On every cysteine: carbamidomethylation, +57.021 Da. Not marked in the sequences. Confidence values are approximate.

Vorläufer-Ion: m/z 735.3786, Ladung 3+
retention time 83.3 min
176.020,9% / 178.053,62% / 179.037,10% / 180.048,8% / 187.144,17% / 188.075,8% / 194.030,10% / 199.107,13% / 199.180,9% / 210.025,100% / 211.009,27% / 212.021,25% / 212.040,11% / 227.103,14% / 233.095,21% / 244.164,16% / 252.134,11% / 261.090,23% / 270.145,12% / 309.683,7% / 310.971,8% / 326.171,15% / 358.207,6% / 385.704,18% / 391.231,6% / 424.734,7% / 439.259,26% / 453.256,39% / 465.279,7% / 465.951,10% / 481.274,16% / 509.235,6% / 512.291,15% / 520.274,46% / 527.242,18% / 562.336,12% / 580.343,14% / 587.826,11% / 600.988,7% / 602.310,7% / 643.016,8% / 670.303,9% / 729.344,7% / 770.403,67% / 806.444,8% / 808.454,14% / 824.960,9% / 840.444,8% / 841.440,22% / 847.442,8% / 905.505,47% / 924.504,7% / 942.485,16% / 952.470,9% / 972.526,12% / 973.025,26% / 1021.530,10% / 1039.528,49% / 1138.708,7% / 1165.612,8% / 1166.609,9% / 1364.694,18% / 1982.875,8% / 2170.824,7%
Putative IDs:
1. MEPPASKVPEVPTAPATDAAPK	90%
Modifications: none | Formula: C97H158N24O32S | Matched intensity: 41% | Bonds covered: 8 of 21 | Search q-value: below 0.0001 | Protein: Septin-9 (SEPTIN9, Q9UHD8) | Residues: 165-186
Annotation: 244.164 -> y2, 602.310 -> y6, 770.403 -> y8, 385.704 -> y8^2, 841.440 -> y9, 942.485 -> y10, 1039.528 -> y11, 520.274 -> y11^2, 1364.694 -> y14, 972.526 -> y20^2, 261.090 -> b2, 1165.612 -> b11, 1021.530 -> y11-H2O, 233.095 -> a2, 252.134 -> internal-PTA-H2O, 270.145 -> internal-PTA, 326.171 -> internal-VPE, 481.274 -> internal-PPASK, 527.242 -> internal-PATDAA, 580.343 -> internal-PPASKV, 973.025 -> y20^2 13C, 1166.609 -> b11 13C

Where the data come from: Species listed for the study: Homo sapiens and Mus musculus. Enzymatic digestion was performed using trypsin. Data were collected on Q Exactive.